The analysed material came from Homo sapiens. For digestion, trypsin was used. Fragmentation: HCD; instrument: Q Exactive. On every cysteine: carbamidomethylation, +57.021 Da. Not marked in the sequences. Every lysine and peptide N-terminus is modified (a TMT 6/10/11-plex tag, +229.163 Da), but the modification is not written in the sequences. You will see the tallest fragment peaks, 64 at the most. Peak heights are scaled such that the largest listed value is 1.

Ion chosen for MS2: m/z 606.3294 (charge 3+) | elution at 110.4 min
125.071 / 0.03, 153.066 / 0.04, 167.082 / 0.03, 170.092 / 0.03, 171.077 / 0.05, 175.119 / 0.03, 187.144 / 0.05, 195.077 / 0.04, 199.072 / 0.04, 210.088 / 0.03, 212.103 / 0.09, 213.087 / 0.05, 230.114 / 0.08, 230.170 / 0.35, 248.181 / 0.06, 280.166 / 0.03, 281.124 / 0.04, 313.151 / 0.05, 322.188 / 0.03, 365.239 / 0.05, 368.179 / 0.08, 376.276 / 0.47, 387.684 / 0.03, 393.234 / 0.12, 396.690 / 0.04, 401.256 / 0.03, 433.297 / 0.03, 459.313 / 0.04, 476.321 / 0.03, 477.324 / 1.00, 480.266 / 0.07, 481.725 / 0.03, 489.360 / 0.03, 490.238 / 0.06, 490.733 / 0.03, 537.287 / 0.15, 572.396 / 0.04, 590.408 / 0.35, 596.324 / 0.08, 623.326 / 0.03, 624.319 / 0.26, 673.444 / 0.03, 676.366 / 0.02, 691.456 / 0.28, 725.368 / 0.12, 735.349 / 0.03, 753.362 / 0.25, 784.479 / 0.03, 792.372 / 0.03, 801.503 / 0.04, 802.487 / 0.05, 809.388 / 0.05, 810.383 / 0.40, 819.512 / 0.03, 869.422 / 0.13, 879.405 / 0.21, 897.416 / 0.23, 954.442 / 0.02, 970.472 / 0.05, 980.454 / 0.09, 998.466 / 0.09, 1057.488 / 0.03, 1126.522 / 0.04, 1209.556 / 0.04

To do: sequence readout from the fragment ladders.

At charge 3+, a precursor m/z of 606.3294 gives a neutral mass of 1815.966 Da.

y-ion ladder, read starting at the C-terminus, from H2O plus a proton (19.018):
y1 376.276: +357.258 = K(+229.16)
y2 477.324: +101.048 = T
y3 590.408: +113.084 = L/I
y4 691.456: +101.048 = T
y5 819.512: +128.056 = Q
Gap from the last y ion to MH+: 997.46 = residues left unassigned

b ions in order from the N-terminus, measured from a proton (1.007):
b1 393.234: +392.227 = Y with the terminal +229.16
b2 480.266: +87.032 = S
b3 537.287: +57.021 = G
b4 624.319: +87.032 = S
b5 753.362: +129.043 = E
b6 810.383: +57.021 = G
b7 897.416: +87.033 = S
b8 998.466: +101.050 = T
b9 1126.522: +128.056 = Q

Match = YSGSEGSTQTLTK, mass (calc.) = 1815.962 Da. The ladders do not distinguish L from I.

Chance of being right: 99%
Identified fragments: 212.103 [internal TQ-H2O]; 230.114 [internal TQ]; 230.170 [cleaved tag]; 365.239 [a1]; 376.276 [y1]; 393.234 [b1]; 401.256 [y5-H2O++]; 459.313 [y2-H2O]; 477.324 [y2]; 480.266 [b2]; 537.287 [b3]; 572.396 [y3-H2O]; 590.408 [y3]; 596.324 [a4]; 624.319 [b4]; 673.444 [y4-H2O]; 691.456 [y4]; 725.368 [a5]; 735.349 [b5-H2O]; 753.362 [b5]; 792.372 [b6-H2O]; 801.503 [y5-H2O]; 802.487 [y5-NH3]; 810.383 [b6]; 819.512 [y5]; 869.422 [a7]; 879.405 [b7-H2O]; 897.416 [b7]; 970.472 [a8]; 980.454 [b8-H2O]; 998.466 [b8]; 1126.522 [b9]; 1209.556 [b10-H2O]